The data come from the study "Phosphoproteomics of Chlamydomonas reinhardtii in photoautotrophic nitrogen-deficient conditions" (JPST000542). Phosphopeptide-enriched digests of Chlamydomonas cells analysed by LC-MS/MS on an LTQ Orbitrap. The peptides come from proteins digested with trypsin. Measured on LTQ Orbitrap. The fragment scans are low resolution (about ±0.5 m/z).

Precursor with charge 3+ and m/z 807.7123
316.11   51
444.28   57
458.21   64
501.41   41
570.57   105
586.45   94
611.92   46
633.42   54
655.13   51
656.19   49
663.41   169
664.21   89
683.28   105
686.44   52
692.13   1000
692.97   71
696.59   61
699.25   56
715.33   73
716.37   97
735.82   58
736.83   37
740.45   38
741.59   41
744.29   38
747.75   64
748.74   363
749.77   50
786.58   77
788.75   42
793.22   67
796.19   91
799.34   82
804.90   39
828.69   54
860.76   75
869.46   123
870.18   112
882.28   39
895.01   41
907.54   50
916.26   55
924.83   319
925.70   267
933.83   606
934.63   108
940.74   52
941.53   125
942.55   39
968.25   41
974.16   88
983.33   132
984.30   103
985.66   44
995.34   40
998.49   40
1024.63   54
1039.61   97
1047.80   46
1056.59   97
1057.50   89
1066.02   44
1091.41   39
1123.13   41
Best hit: AAS[+79.9663]M[+15.9949]VQELIGGEHANTSQVVQR - very high
Modified residues: phosphorylation on S3 and oxidation on M4; Elemental formula: C96H162N31O38PS; Theoretical neutral mass: 2420.1155 Da; Stretches of unproven order: A1-S3, E7-L8, G11-E12, H13-T16, S17-Q18, V19-R22
Labelled peaks: y_4 501.41, y_6 716.37, y_10++ 570.57, y_12++ 663.41, y_13++ 692.13, y_14++ 748.74, y_16++ 869.46, y_17++ 933.83, y_18++ 983.33, y_19++ 1056.59, b_9 1039.61, y_7-H2O 799.34, y_18-H2O++ 974.16, b_5-H3PO4 458.21, b_6-H3PO4 586.45, b_7-H3PO4 715.33, b_9-H3PO4 941.53, b_10-H3PO4 998.49, b_7-NH3 or y_15-H2O++ 796.19, y_17-H2O++ or y_17-NH3++ 924.83, b_9-H3PO4 iso1 942.55